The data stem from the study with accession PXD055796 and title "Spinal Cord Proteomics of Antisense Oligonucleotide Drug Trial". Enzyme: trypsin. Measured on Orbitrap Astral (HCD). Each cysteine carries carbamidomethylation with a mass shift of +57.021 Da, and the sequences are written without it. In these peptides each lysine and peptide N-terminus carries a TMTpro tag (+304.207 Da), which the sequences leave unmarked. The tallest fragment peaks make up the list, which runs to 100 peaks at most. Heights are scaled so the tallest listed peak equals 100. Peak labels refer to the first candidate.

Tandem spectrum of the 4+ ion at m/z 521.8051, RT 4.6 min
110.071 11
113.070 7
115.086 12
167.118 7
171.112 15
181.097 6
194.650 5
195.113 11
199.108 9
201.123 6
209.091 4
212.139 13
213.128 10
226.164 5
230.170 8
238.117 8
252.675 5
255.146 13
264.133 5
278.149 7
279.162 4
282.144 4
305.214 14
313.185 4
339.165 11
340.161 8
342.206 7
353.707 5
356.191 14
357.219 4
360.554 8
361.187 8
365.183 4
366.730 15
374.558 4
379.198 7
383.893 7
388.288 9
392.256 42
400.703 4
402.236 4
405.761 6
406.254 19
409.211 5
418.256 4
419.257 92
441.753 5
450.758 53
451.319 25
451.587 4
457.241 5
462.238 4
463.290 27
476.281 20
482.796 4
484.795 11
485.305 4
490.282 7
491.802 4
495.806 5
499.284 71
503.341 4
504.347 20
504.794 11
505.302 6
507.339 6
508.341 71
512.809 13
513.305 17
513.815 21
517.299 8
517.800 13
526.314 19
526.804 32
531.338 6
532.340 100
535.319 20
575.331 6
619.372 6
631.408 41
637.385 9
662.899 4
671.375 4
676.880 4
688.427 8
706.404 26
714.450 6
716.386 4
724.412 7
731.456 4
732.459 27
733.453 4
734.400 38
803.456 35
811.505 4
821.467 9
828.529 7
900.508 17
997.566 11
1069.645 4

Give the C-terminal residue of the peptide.
Lysine (K)

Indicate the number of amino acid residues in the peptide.
Residues: 11.

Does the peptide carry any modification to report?
None.

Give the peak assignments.
- y1+ +K, 451.32
- y1++, 226.16
- y2+ +G, 508.34
- y3+ +E, 637.39
- y4+ +S, 724.41
- y5+ +P, 821.47
- y9++, 803.46
- y3-H2O+, 619.37
- y4-H2O+, 706.40
- y4-H2O++, 353.71
- y5-H2O++, 402.24
- precursor-H2O++++, 517.30
- imm(H), 110.07
- intact tag, 305.21

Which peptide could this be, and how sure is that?
#1 SSTHNKPSEGK: very likely, 90%

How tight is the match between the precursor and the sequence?
The m/z should be 521.8034 in theory, so the error is +3.3 ppm.

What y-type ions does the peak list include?
y1, y2, y3, y4, y5 and y9.